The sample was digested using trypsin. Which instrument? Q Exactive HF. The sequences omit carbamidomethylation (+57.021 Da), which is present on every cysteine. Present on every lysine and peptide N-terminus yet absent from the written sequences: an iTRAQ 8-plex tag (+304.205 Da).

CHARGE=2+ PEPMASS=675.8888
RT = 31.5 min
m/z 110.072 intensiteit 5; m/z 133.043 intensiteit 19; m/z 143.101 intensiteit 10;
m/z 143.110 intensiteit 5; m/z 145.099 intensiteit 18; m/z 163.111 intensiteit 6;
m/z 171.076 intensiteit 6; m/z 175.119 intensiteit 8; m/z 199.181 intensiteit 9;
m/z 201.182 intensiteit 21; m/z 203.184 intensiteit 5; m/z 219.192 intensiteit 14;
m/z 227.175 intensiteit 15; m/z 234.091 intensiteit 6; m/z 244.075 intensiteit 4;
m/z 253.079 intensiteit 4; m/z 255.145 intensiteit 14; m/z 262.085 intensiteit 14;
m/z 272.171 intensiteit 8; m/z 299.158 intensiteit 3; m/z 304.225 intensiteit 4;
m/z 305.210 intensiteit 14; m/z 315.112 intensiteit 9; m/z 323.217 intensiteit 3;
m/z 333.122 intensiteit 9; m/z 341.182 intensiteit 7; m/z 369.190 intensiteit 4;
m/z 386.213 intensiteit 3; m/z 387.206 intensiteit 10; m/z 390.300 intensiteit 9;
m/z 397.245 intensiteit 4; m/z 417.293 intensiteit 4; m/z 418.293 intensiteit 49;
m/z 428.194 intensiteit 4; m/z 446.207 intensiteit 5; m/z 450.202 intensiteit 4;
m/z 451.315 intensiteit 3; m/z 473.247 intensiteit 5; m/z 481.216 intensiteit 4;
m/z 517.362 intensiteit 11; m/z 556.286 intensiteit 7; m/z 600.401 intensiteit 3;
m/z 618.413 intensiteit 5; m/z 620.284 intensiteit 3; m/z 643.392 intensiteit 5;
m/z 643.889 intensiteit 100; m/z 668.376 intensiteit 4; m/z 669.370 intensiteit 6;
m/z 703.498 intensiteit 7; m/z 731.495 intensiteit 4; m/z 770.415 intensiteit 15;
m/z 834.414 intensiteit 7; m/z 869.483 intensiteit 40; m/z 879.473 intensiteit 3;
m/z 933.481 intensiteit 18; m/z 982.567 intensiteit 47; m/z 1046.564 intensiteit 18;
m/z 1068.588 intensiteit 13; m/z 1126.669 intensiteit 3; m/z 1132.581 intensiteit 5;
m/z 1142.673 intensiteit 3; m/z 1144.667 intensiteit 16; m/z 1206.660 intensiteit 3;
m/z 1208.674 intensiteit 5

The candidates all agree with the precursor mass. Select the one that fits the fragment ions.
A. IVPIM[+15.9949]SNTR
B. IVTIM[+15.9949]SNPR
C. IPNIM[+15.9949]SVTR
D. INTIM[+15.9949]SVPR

Which one? B, IVTIM[+15.9949]SNPR. Matching the b and y ions to the spectrum gives 6 for A, 11 for B, 3 for C and 4 for D.

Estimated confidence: 0.99
Peak annotations: 175.119 (y1) | 272.171 (y2) | 386.213 (y3) | 473.247 (y4) | 620.284 (y5) | 834.414 (y7) | 933.481 (y8) | 418.293 (b1) | 517.362 (b2) | 618.413 (b3) | 731.495 (b4) | 255.145 (y2-17) | 369.190 (y3-17) | 556.286 (y5-64) | 669.370 (y6-64) | 770.415 (y7-64) | 869.483 (y8-64) | 600.401 (b3-18) | 390.300 (a1) | 703.498 (a4) | 643.889 (prec-64^2) | 305.210 (cleaved tag)